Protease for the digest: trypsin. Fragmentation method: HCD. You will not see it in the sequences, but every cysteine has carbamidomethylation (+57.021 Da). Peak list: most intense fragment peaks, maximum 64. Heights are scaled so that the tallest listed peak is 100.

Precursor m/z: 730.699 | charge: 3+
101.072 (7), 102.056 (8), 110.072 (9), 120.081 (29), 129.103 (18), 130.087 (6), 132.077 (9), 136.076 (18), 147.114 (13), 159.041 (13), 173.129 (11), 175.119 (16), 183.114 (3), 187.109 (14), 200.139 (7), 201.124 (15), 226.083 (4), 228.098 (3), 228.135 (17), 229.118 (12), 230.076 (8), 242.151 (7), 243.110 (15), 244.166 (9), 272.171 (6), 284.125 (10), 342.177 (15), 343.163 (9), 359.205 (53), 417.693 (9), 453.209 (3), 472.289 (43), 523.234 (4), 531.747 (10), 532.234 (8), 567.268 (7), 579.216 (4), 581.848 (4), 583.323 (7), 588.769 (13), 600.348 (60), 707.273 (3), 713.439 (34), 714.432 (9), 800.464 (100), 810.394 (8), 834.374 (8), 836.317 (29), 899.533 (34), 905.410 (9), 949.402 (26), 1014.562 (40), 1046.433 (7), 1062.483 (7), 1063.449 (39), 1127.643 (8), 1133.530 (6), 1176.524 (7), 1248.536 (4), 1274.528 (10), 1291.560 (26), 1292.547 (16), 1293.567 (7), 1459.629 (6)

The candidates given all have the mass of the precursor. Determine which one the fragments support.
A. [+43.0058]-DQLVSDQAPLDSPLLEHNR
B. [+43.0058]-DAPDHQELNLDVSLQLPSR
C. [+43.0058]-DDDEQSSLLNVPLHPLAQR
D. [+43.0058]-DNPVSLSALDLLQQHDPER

B, namely [+43.0058]-DAPDHQELNLDVSLQLPSR.

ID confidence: confident
Explained peaks: {"101.072": "imm. Q", "102.056": "imm. E", "110.072": "imm. H", "159.041": "b1", "173.129": "int(SL-CO)", "175.119": "y1", "183.114": "int(SL-H2O)", "187.109": "int(VS)", "201.124": "int(SL)", "228.135": "y4-NH3^2", "229.118": "int(LD)", "230.076": "b2", "242.151": "int(LQ)", "284.125": "int(APD)", "342.177": "y3-NH3", "343.163": "int(NLD)", "359.205": "y3", "472.289": "y4", "532.234": "b9^2", "579.216": "b5", "583.323": "y5-NH3", "588.769": "b10^2", "600.348": "y5", "707.273": "b6", "713.439": "y6", "800.464": "y7", "836.317": "b7", "899.533": "y8", "949.402": "b8", "1014.562": "y9", "1046.433": "b9-NH3", "1063.449": "b9", "1127.643": "y10", "1176.524": "b10", "1274.528": "b11-NH3", "1291.560": "b11", "1459.629": "b13-H2O"}